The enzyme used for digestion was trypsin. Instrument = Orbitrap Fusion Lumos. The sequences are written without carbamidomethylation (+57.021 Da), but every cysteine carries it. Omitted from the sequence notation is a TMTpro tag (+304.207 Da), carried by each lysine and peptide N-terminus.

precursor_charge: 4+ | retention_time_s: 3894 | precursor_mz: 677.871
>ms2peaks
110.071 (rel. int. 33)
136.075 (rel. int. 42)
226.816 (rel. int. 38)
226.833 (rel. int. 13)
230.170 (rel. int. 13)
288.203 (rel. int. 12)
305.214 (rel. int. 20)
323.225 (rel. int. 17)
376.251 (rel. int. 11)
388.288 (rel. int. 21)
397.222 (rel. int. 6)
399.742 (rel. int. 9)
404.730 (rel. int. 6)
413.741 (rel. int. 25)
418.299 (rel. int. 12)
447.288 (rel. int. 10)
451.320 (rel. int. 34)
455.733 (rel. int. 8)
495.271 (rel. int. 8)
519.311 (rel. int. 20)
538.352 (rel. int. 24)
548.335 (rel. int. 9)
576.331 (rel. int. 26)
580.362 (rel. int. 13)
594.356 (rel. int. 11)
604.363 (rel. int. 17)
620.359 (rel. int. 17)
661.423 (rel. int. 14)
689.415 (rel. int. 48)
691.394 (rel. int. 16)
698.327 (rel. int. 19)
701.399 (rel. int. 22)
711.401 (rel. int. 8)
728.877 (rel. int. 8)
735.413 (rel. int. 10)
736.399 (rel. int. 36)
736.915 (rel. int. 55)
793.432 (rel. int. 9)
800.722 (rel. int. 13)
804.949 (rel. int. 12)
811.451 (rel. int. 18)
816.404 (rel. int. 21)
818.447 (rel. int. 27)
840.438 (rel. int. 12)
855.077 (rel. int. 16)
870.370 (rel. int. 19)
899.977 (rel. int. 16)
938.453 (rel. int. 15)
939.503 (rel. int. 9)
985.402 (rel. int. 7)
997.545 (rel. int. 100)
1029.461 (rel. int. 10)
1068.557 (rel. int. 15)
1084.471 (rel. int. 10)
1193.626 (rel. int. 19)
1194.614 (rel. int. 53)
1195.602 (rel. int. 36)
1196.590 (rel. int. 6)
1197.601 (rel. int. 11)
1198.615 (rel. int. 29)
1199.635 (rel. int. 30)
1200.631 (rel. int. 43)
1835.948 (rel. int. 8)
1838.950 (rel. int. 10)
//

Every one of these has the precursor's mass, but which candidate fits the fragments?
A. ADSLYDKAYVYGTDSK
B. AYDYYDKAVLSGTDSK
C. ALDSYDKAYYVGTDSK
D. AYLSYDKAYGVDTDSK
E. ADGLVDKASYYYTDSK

It's C: ALDSYDKAYYVGTDSK.

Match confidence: 99%
Fragment annotation:
mz,ion
136.075,Y immonium
305.214,whole tag
376.251,b1
397.222,y5-H2O^2
451.320,y1
538.352,y2
604.363,b3
691.394,b4
701.399,b7^2
711.401,internal YDK
736.915,b8^2
793.432,y5-H2O
811.451,y5
818.447,b9^2
899.977,b10^2